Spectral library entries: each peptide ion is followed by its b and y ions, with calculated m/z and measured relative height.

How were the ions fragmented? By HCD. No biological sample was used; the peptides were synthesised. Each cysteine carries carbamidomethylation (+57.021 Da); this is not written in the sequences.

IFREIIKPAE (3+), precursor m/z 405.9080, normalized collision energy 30
148.060, 15 <y1>; 219.098, 7 <y2>; 273.655, 3 <b4²⁺>; 316.150, 59 <y3>; 444.245, 14 <y4>; 478.282, 27 <y8²⁺>; 499.313, 2 <b8²⁺>; 534.832, 2 <b9²⁺>;
546.303, 10 <b4>; 551.816, 100 <y9²⁺>; 557.329, 4 <y5>; 659.388, 19 <b5>; 772.472, 2 <b6>

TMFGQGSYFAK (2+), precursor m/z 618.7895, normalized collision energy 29
147.113, 5 <y1>; 218.150, 6 <y2>; 233.095, 42 <b2>; 365.218, 6 <y3>; 380.164, 5 <b3>; 400.701, 3 <y7²⁺>; 437.185, 2 <b4>; 502.745, 13 <y9²⁺>;
528.282, 4 <y4>; 565.244, 1 <b5>; 568.266, 2 <y10²⁺>; 615.314, 5 <y5>; 622.265, 1 <b6>; 672.335, 28 <y6>; 800.394, 10 <y7>; 857.415, 61 <y8>;
1004.484, 100 <y9>; 1135.524, 2 <y10>

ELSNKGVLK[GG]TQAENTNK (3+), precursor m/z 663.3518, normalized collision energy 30
147.113, 11 <y1>; 243.134, 19 <b2>; 261.156, 16 <y2>; 362.203, 13 <y3>; 402.696, 3 <y7²⁺>; 421.243, 1 <b8²⁺>; 444.209, 3 <b4>; 453.220, 6 <y8²⁺>;
476.246, 21 <y4>; 542.311, 5 <b9²⁺>; 572.304, 3 <b5>; 574.289, 27 <y9²⁺>; 592.835, 4 <b10²⁺>; 605.289, 30 <y5>; 629.325, 7 <b6>; 630.831, 17 <y10²⁺>;
656.865, 2 <b11²⁺>; 676.326, 88 <y6>; 680.365, 2 <y11²⁺>; 692.383, 2 <b12²⁺>; 708.876, 6 <y12²⁺>; 728.394, 25 <b7>; 772.923, 16 <y13²⁺>; 804.385, 52 <y7>;
813.926, 2 <b14²⁺>; 829.945, 10 <y14²⁺>; 841.478, 39 <b8>; 864.450, 15 <b15²⁺>; 873.461, 82 <y15²⁺>; 905.432, 100 <y8>; 930.003, 6 <y16²⁺>; 1083.616, 6 <b9>;
1147.570, 15 <y9>; 1184.663, 2 <b10>; 1260.654, 6 <y10>; 1416.744, 4 <y12>

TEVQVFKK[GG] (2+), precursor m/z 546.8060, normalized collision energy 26
231.098, 100 <b2>; 261.156, 20 <y1>; 330.166, 20 <b3>; 389.251, 20 <y2>; 431.761, 26 <y6²⁺>; 458.225, 14 <b4>; 536.319, 42 <y3>; 557.293, 13 <b5>;
635.388, 58 <y4>; 763.446, 59 <y5>; 832.456, 6 <b7>; 862.515, 56 <y6>

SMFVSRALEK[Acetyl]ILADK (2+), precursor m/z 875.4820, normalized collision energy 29
147.113, 72 <y1>; 262.140, 92 <y2>; 333.177, 100 <y3>; 366.148, 32 <b3>; 446.261, 94 <y4>; 559.345, 12 <y5>; 596.313, 74 <b10²⁺>; 652.855, 10 <b11²⁺>;
729.451, 13 <y6>; 766.446, 9 <y13²⁺>; 858.493, 8 <y7>; 892.471, 31 <b8>; 1021.514, 34 <b9>; 1191.619, 84 <b10>; 1304.703, 78 <b11>; 1417.787, 38 <b12>;
1488.824, 26 <b13>; 1603.851, 27 <b14>

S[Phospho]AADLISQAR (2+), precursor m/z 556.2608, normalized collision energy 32
175.119, 17 <y1>; 239.043, 9 <b2>; 246.156, 6 <y2>; 310.080, 13 <b3>; 374.215, 7 <y3>; 425.107, 10 <b4>; 461.247, 87 <y4>; 574.331, 81 <y5>;
687.415, 45 <y6>; 802.442, 100 <y7>; 866.366, 3 <b8>; 873.479, 19 <y8>; 944.516, 4 <y9>

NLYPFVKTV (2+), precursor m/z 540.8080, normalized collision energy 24
118.086, 1 <y1>; 219.134, 4 <y2>; 228.134, 38 <b2>; 345.713, 7 <y6²⁺>; 347.229, 8 <y3>; 391.198, 50 <b3>; 427.245, 14 <y7²⁺>; 446.297, 3 <y4>;
482.269, 1 <b8²⁺>; 593.366, 2 <y5>; 690.419, 100 <y6>; 734.387, 2 <b6>; 853.482, 41 <y7>; 963.530, 2 <b8>

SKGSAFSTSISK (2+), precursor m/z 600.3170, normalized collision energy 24
147.113, 3 <y1>; 216.134, 38 <b2>; 234.145, 10 <y2>; 273.156, 2 <b3>; 360.188, 4 <b4>; 431.225, 6 <b5>; 434.261, 3 <y4>; 492.753, 5 <y10²⁺>;
556.801, 10 <y11²⁺>; 578.293, 4 <b6>; 622.341, 10 <y6>; 769.409, 16 <y7>; 840.446, 10 <y8>; 853.405, 4 <b9>; 927.478, 9 <y9>; 966.489, 10 <b10>;
984.500, 100 <y10>; 1053.521, 5 <b11>

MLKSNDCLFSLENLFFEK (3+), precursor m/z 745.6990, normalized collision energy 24
147.113, 13 <y1>; 245.132, 9 <b2>; 276.155, 17 <y2>; 345.168, 2 <b6²⁺>; 373.227, 4 <b3>; 423.224, 41 <y3>; 425.183, 16 <b7²⁺>; 463.735, 2 <y7²⁺>;
481.725, 27 <b8²⁺>; 520.277, 10 <y8²⁺>; 555.260, 18 <b9²⁺>; 563.793, 9 <y9²⁺>; 570.292, 46 <y4>; 574.302, 3 <b5>; 598.776, 20 <b10²⁺>; 637.327, 24 <y10²⁺>;
655.318, 9 <b11²⁺>; 683.376, 16 <y5>; 689.329, 10 <b6>; 693.869, 2 <y11²⁺>; 719.839, 9 <b12²⁺>; 776.860, 6 <b13²⁺>; 797.419, 54 <y6>; 833.402, 18 <b14²⁺>;
849.359, 36 <b7>; 906.937, 2 <b15²⁺>; 926.462, 96 <y7>; 962.443, 60 <b8>; 980.471, 3 <b16²⁺>; 995.983, 9 <y16²⁺>; 1039.546, 45 <y8>; 1052.525, 5 <y17²⁺>;
1109.512, 22 <b9>; 1126.578, 100 <y9>; 1196.544, 13 <b10>; 1273.646, 46 <y10>; 1309.628, 3 <b11>; 1386.730, 3 <y11>; 1438.671, 2 <b12>